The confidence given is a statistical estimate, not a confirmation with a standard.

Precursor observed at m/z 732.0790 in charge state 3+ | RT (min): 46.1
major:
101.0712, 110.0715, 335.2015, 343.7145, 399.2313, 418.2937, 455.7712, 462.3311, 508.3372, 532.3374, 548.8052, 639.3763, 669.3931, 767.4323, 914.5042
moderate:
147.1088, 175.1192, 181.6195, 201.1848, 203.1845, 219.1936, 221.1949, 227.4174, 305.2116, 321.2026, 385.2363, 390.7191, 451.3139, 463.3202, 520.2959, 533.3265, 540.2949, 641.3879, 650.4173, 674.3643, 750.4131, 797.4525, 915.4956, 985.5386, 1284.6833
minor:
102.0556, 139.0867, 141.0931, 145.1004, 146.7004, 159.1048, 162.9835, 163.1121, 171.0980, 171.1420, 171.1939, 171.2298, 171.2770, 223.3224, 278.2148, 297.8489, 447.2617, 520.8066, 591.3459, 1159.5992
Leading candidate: [+304.2054]-LNHQLEGLAFQM[+57.0215]K[+304.2054]
Chance of being right: 0.90
Modifications: an iTRAQ 8-plex tag on the N-terminus, carbamidomethylation on M12 and an iTRAQ 8-plex tag on K13
Molecular formula: C84[13C]14H160N26[15N]2O26S
Calculated mass: 2193.2190 Da
Error: -1.7 ppm
Explained intensity: 60%
Backbone bonds with an ion: 12 of 12
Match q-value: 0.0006
Assigned peaks: 101.07: Imm-Q, 102.06: Imm-E, 110.07: Imm-H, 305.21: cleaved tag, 335.20: b3^2, 390.72: b4-NH3^2, 399.23: b4^2, 418.29: b1, 447.26: b5-NH3^2, 451.31: y1, 455.77: b5^2, 520.30: b6^2, 532.34: b2, 540.29: b7-NH3^2, 548.81: b7^2, 639.38: y2, 669.39: b3, 750.41: y3-NH3, 767.43: y3, 797.45: b4, 914.50: y4, 985.54: y5, 1284.68: y8

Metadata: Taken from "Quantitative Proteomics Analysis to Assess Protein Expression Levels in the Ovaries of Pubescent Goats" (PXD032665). Biological source: Capra hircus. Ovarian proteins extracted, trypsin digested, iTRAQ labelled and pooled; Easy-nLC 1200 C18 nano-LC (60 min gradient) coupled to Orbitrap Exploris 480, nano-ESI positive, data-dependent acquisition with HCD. The sample: strain: Anhui white goat; material: ovary; itraq mix: prepubertal and pubertal ovaries. The proteins had been digested by trypsin.